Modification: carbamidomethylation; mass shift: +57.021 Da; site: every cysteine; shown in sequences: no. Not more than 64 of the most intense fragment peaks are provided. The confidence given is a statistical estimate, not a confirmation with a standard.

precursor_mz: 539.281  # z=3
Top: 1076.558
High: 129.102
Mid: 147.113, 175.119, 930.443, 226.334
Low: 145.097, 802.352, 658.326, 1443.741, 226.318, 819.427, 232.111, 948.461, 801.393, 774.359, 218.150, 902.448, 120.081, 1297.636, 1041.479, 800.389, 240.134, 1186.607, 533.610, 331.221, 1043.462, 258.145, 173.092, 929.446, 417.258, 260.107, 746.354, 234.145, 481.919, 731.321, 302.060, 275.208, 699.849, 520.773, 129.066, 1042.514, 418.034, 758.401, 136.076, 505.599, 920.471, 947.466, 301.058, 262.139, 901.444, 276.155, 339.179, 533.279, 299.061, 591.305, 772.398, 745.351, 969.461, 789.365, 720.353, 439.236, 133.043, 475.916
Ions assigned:
129.102  y1-H2O
145.097  a2
147.113  y1
173.092  b2
218.150  y2
481.919  y12+++
505.599  y13+++
520.773  y9-NH3++
533.279  precursor-H2O+++
533.610  precursor-NH3+++
658.326  y11++
699.849  b12++
1186.607  y10
1297.636  y11-H2O
1443.741  y12
Interpretation: TAKEEAERPEKEAK, 90%
Chemical formula: C67H114N20O26; Calculated monoisotopic mass: 1614.8213 Da; Explained intensity: 34%; Protein match: Glucosidase 2 subunit beta (Prkcsh, F7EM53); Position in protein: 177-190; Neutral mass: 1614.821 Da; Order taken from the database: E5-E12

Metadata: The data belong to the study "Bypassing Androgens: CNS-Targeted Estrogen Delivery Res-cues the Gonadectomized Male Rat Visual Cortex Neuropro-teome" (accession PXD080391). organism=Rattus norvegicus. The sample: strain: Brown Norway; material: visual cortex. Digestion of the proteins employed trypsin. These spectra were measured on Orbitrap Exploris 480.